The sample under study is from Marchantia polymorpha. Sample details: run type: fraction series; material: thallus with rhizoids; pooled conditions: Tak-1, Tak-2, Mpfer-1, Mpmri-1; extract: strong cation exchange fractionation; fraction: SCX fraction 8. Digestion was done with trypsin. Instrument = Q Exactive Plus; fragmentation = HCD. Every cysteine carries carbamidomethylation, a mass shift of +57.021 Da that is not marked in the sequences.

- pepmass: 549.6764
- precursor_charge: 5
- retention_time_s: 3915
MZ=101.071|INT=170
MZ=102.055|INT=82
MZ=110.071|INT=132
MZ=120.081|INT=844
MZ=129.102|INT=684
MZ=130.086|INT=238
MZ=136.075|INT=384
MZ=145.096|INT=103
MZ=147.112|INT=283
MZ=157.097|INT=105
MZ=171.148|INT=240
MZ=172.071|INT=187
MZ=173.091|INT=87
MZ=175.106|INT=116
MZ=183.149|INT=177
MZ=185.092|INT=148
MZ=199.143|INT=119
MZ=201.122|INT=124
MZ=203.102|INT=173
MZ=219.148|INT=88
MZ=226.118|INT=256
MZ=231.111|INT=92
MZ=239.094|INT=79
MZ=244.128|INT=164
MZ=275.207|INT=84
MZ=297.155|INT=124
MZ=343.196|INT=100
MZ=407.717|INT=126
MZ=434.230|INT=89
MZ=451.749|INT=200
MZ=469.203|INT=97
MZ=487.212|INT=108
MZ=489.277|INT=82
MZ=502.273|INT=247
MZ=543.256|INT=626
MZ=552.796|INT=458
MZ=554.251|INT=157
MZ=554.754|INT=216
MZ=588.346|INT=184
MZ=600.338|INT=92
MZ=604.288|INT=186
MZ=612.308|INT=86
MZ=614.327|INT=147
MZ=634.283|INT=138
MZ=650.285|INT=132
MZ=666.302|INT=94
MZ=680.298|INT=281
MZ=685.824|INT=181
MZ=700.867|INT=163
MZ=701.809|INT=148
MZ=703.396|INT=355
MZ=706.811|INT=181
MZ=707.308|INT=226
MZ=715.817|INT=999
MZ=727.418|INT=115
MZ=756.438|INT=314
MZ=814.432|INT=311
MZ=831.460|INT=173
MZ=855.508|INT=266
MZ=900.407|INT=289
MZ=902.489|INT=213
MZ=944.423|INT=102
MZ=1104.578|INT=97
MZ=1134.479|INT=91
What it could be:
1) DDKQFFTDHPGAAPITTAQGEELKK: 99%
Mods: none | Monoisotopic mass: 2743.3453 Da | Precursor mass error: +0.1 ppm | Intensity explained: 61% | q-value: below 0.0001 | Source protein: Uncharacterized protein (AXG93_392s1220, A0A176WR15) | Position in protein: 124-148 | Species: Marchantia polymorpha
Matched peaks:
147.112	y1
275.207	y2
703.396	y6
831.460	y7
902.489	y8
451.749	y8 2+
502.273	y9 2+
1104.578	y10
552.796	y10 2+
487.212	b4
634.283	b5
1134.479	b9
680.298	b12 2+
715.817	b13 2+
129.102	y1-H2O
130.086	y1-NH3
343.196	y6-H2O 2+
814.432	y7-NH3
407.717	y7-NH3 2+
600.338	y11-H2O 2+
469.203	b4-H2O
706.811	b13-H2O 2+
707.308	b13-NH3 2+
145.096	internal TA-CO
173.091	internal TA
175.106	internal TT-CO
185.092	internal TT-H2O
203.102	internal TT
226.118	internal PGA
244.128	internal DK
297.155	internal PGAA
101.071	imm(Q)
102.055	imm(E)
110.071	imm(H)
120.081	imm(F)